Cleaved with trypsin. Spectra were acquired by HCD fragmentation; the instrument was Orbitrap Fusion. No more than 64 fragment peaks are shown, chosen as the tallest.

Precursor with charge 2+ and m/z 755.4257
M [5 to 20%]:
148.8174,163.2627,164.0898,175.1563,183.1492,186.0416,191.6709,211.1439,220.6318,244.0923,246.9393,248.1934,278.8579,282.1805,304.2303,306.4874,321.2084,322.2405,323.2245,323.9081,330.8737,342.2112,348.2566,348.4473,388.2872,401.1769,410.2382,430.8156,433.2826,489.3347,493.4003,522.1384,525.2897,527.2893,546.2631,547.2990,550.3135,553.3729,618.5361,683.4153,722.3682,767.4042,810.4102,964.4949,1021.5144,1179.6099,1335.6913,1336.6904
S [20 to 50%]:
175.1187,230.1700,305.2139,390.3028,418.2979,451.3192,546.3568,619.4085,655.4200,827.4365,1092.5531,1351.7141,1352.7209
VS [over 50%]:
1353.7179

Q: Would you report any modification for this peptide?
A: Yes: a TMTpro tag on the N-terminus.

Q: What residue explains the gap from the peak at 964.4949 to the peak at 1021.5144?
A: Here the gap is 57.0195, a match for glycine (G) with its residue mass of 57.0215.

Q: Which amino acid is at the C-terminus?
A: Residue: arginine (R).

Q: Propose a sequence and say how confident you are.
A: [+304.2071]-IAGHPLAQNER
Estimated probability: 0.99

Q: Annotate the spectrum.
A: 175.1187 is y1+, 282.1805 is internal PLA, 305.2139 is tag ion, 390.3028 is a1+, 401.1769 is y3-NH3+, 410.2382 is internal PLAQ, 418.2979 is b1+, 489.3347 is b2+, 546.2631 is y4+, 546.3568 is b3+, 655.4200 is a4+, 683.4153 is b4+, 810.4102 is y7-NH3+, 827.4365 is y7+, 964.4949 is y8+, 1021.5144 is y9+, 1092.5531 is y10+

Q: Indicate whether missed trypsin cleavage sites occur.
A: It has none.

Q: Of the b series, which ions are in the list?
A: b1, b2, b3 and b4.

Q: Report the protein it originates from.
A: RCG36369, isoform CRA_b (rCG_36369, A6IQ98), residues 175 to 185 (other genes whose proteins hold it: 1).